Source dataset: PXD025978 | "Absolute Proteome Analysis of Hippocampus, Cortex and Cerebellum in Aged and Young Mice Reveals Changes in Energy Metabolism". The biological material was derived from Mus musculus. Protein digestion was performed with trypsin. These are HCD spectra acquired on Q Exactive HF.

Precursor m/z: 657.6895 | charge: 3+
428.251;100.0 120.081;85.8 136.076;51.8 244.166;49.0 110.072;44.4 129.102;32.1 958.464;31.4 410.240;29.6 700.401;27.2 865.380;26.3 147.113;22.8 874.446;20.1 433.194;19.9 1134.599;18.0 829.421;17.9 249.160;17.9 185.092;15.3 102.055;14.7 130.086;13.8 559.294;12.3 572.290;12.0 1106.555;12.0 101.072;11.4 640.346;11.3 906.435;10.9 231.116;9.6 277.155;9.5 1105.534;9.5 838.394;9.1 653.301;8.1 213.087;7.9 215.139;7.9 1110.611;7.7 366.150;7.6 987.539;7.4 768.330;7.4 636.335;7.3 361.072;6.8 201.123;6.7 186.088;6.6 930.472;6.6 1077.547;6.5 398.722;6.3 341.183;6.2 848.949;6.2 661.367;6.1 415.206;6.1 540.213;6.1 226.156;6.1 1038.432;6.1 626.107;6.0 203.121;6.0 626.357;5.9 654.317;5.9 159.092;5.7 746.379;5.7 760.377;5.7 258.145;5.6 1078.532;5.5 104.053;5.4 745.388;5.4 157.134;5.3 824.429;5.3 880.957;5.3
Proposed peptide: IQRVDFDIFHPSLQQK, very likely
Modifications: none; Precursor mass error: +4.7 ppm; Share of listed intensity explained: 32%; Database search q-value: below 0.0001; Taxon: Mus musculus; Precursor neutral mass: 1970.047 Da; Residues the ladder does not order: I1-D7, P11-Q14
Annotation:
428.251;100.0 [?] 120.081;85.8 [imm F] 136.076;51.8 [?] 244.166;49.0 [?] 110.072;44.4 [imm H] 129.102;32.1 [y1-H2O] 958.464;31.4 [?] 410.240;29.6 [?] 700.401;27.2 [y6] 865.380;26.3 [?] 147.113;22.8 [y1] 874.446;20.1 [b7] 433.194;19.9 [?] 1134.599;18.0 [b9] 829.421;17.9 [?] 249.160;17.9 [?] 185.092;15.3 [?] 102.055;14.7 [?] 130.086;13.8 [y1-NH3] 559.294;12.3 [b9-NH3++] 572.290;12.0 [?] 1106.555;12.0 [?] 101.072;11.4 [imm Q] 640.346;11.3 [?] 906.435;10.9 [?] 231.116;9.6 [?] 277.155;9.5 [?] 1105.534;9.5 [?] 838.394;9.1 [?] 653.301;8.1 [?] 213.087;7.9 [?] 215.139;7.9 [?] 1110.611;7.7 [?] 366.150;7.6 [?] 987.539;7.4 [b8] 768.330;7.4 [?] 636.335;7.3 [b10++] 361.072;6.8 [?] 201.123;6.7 [?] 186.088;6.6 [?] 930.472;6.6 [?] 1077.547;6.5 [?] 398.722;6.3 [?] 341.183;6.2 [?] 848.949;6.2 [b14++] 661.367;6.1 [?] 415.206;6.1 [?] 540.213;6.1 [?] 226.156;6.1 [?] 1038.432;6.1 [?] 626.107;6.0 [?] 203.121;6.0 [?] 626.357;5.9 [?] 654.317;5.9 [?] 159.092;5.7 [?] 746.379;5.7 [?] 760.377;5.7 [?] 258.145;5.6 [y2-NH3] 1078.532;5.5 [?] 104.053;5.4 [?] 745.388;5.4 [?] 157.134;5.3 [?] 824.429;5.3 [?] 880.957;5.3 [?]